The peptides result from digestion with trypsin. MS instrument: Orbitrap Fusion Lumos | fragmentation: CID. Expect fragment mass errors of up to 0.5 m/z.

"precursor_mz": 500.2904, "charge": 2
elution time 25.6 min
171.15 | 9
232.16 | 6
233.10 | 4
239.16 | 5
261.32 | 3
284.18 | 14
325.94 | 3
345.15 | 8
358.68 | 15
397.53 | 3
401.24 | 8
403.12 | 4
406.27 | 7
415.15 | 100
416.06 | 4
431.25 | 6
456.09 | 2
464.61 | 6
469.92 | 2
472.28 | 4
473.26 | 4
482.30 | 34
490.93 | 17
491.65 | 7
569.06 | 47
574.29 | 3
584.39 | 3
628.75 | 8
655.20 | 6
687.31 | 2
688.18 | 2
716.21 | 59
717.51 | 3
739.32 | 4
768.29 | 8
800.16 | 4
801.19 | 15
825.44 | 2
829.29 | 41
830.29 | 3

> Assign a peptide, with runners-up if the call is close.
AVLFSHLGR (almost certain)

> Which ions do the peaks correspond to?
b2 at 171.15 | y2 at 232.16 | b3 at 284.18 | y3 at 345.15 | y6²⁺ at 358.68 | y7²⁺ at 415.15 | b4 at 431.25 | y4 at 482.30 | p-H2O²⁺ at 490.93 | y5 at 569.06 | b6 at 655.20 | y6 at 716.21 | b7 at 768.29 | b8 at 825.44 | y7 at 829.29 | y7+i at 830.29

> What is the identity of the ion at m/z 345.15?
The ion observed at m/z 345.15 is y3. It represents the last 3 residues (LGR), charge 1+.

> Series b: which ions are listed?
b2, b3, b4, b6, b7 and b8.